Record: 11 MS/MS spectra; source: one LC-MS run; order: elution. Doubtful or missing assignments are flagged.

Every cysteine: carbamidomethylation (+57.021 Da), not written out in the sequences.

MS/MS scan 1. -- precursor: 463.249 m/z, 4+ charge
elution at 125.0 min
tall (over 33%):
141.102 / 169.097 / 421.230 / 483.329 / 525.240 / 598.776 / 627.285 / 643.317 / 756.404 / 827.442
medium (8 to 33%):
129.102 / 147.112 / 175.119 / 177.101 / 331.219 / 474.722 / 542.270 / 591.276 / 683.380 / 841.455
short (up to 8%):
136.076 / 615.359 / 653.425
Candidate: KLLAGLGFTNEQMDRR at M+1
Certainty: 0.90
Calculated monoisotopic mass: 1847.9676 Da
Bond coverage: 7 of 15
Observed mass: 1848.967 Da (M+1 peak)
Labelled peaks:
175.119,y1
331.219,y2
474.722,y7++
525.240,y8++
598.776,y9++
627.285,y10++
483.329,b5
653.425,b7

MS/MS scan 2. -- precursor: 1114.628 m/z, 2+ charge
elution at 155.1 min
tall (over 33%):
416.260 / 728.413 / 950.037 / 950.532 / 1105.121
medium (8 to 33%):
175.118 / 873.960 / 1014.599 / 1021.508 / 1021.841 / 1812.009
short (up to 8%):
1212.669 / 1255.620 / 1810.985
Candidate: VIDSLKDGRLDIVVATDVAAR at M+2
Certainty: 0.90
Calculated monoisotopic mass: 2225.2379 Da
Bond coverage: 6 of 20
Observed mass: 2227.241 Da (M+2 peak)
Labelled peaks:
175.118,y1
416.260,y4
1014.599,y10
728.413,y14++
1812.009,y17
950.037,y18++
1212.669,b11
1810.985,b17
1105.121,p-NH3++
950.532,y18++ isotope

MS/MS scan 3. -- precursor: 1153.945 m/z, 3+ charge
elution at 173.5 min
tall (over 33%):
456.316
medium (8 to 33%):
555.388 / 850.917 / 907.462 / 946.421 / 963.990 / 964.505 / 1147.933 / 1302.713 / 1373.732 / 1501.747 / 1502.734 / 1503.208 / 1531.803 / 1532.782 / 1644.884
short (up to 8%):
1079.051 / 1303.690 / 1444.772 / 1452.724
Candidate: NIVHGINHGEISADDKIISAASCTTNAIVPVLK at M+2
Certainty: 0.45
Runners-up: NIVHGINHGDITADDKIISAASCTTNAIVPVLK at M+2 (0.45)
Observed mass: 3458.813 Da (M+2 peak)
Labelled peaks, assuming the first:
456.316,y4
555.388,y5
1302.713,y12
1373.732,y13
1444.772,y14
1531.803,y15
1644.884,y16
850.917,b16++
907.462,b17++
963.990,b18++
1501.747,b29++

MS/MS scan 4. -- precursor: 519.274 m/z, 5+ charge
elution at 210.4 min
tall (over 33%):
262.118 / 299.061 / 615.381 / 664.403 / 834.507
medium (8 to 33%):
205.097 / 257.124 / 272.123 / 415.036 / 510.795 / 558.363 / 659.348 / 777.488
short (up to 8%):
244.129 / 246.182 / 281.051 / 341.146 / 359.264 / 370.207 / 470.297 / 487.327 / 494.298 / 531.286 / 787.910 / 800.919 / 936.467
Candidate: DGVSVAKEIELKDAFENMGAQLVK at M+1
Certainty: 0.90
Calculated monoisotopic mass: 2590.3313 Da
Bond coverage: 6 of 23
Observed mass: 2591.334 Da (M+1 peak)
Labelled peaks:
246.182,y2
359.264,y3
487.327,y4
558.363,y5
615.381,y6
272.123,b3
470.297,y4-NH3
341.146,b4-H2O
244.129,a3
257.124,GAQ internal
370.207,GAQL internal

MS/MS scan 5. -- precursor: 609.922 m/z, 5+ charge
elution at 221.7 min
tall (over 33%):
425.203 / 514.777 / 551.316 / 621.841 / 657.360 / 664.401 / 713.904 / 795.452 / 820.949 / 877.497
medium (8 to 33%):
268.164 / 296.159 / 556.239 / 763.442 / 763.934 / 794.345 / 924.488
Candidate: AAAFDGNFIAANQIDVLATLPTRDEAIAR at M+1
Certainty: 0.90
Calculated monoisotopic mass: 3043.5727 Da
Bond coverage: 8 of 28
Observed mass: 3044.574 Da (M+1 peak)
Labelled peaks:
514.777,y9++
621.841,y11++
657.360,y12++
713.904,y13++
763.442,y14++
820.949,y15++
877.497,y16++
794.345,b8

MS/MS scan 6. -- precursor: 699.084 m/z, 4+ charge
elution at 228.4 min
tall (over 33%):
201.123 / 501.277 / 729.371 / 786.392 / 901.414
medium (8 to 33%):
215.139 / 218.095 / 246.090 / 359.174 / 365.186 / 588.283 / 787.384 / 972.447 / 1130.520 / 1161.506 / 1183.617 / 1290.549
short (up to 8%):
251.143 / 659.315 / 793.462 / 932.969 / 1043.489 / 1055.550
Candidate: NMITGAAQM[+15.9949]DGAILVCSAADGPMPQTR at M+1
Certainty: 0.90
Calculated monoisotopic mass: 2791.2761 Da
Bond coverage: 13 of 26
Observed mass: 2792.307 Da (M+1 peak)
Labelled peaks:
501.277,y4
251.143,y4++
729.371,y6
365.186,y6++
786.392,y7
901.414,y8
972.447,y9
1043.489,y10
1130.520,y11
1290.549,y12
246.090,b2
359.174,b3
588.283,b6
659.315,b7
787.384,b8
218.095,a2
215.139,IT internal

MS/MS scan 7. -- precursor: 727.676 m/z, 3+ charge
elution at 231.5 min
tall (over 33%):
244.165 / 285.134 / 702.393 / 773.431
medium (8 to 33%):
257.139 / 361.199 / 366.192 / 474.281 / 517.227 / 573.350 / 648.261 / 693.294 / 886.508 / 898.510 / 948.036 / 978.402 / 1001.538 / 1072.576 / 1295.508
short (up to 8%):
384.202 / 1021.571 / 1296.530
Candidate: AN[+0.9840]SGHPGAPMGMADIAEVLWR
Certainty: 0.90
Calculated monoisotopic mass: 2180.0143 Da
Bond coverage: 10 of 20
Observed mass: 2180.006 Da
Labelled peaks:
361.199,y2
474.281,y3
573.350,y4
702.393,y5
773.431,y6
886.508,y7
1001.538,y8
1072.576,y9
693.294,b8
978.402,b11
1295.508,b14
648.261,b14++

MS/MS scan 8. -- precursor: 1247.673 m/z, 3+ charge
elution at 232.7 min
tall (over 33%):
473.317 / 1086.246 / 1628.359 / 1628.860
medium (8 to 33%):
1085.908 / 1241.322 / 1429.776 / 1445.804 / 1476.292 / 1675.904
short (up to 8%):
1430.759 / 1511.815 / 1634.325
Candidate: ILQEPHASLTEQYQALLKTEGLNIEFLADGIKR at M+2
Certainty: 0.20
Runners-up: ILQEPHASLTEQYQALLKTEGLNIEFIADGIKR at M+2 (0.20); ILQEPHASLTEQYQ[+0.9840]ALLKTEGLNIEFLADGIKR at M+1 (0.10); ILQEPHASLTEQ[+0.9840]YQALLKTEGLNIEFLADGIKR at M+1 (0.10)
Observed mass: 3739.997 Da (M+2 peak)
Labelled peaks, assuming the first:
473.317,y4
1445.804,y13
1675.904,y15
1628.359,y29++
1241.322,p-NH3+++
1628.860,y29++ isotope

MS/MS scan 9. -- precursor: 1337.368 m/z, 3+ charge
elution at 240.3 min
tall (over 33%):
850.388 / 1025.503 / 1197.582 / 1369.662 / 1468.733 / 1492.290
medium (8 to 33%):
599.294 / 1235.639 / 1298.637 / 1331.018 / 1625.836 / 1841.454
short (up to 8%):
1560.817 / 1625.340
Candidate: GAGLDVFVHEPLPIDSPLLQLDNVVATPHIGSATEETR at M+2
Certainty: 0.60
Observed mass: 4009.082 Da (M+2 peak)
Labelled peaks:
850.388,y8
1197.582,y11
599.294,y11++
1298.637,y12
1369.662,y13
1468.733,y14
1492.290,y28++
1625.340,y30++
1025.503,b10
1235.639,b12
1560.817,b15
1331.018,p-NH3+++
1625.836,y30++ isotope

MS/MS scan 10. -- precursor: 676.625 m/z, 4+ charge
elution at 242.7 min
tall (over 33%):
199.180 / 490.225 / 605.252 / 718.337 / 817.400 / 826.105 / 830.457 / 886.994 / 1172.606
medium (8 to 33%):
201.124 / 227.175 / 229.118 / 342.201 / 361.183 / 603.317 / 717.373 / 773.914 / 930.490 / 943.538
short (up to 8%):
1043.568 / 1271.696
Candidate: LLDLAGQGKVDLAHVEILVLDEADR at M+1
Certainty: 0.90
Calculated monoisotopic mass: 2701.4650 Da
Bond coverage: 11 of 24
Observed mass: 2702.471 Da (M+1 peak)
Labelled peaks:
361.183,y3
490.225,y4
605.252,y5
718.337,y6
817.400,y7
930.490,y8
1043.568,y9
1172.606,y10
1271.696,y11
826.105,y23+++
227.175,b2
342.201,b3
830.457,b16++
886.994,b17++
943.538,b18++
199.180,a2
201.124,LD-CO internal
229.118,LD internal

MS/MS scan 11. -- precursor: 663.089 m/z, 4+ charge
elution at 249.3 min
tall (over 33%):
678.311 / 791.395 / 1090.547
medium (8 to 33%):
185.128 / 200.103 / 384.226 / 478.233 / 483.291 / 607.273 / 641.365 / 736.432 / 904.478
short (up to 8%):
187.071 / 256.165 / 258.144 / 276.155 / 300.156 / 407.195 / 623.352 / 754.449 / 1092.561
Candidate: AIAQVGTISANSDNSIGEIIAEAM[+15.9949]EK at M+1
Certainty: 0.80
Observed mass: 2648.327 Da (M+1 peak)
Labelled peaks:
276.155,y2
185.128,b2
256.165,b3
384.226,b4
483.291,b5
641.365,b7
754.449,b8
258.144,y2-H2O
623.352,b7-H2O
736.432,b8-H2O
300.156,IGE internal

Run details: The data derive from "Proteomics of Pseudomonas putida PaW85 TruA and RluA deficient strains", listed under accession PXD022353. The sample material stems from Pseudomonas putida KT2440. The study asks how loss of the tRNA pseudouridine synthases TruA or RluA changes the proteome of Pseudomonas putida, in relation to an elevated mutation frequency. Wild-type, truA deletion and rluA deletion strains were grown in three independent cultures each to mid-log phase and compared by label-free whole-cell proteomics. The sample: strain: PaW85 (KT2440 isogenic); material: whole cells; genotype: rluA deletion; medium: M9 glucose + casamino acids; time: mid-log phase. Protease used: trypsin. What were the spectra measured on? LTQ Orbitrap XL.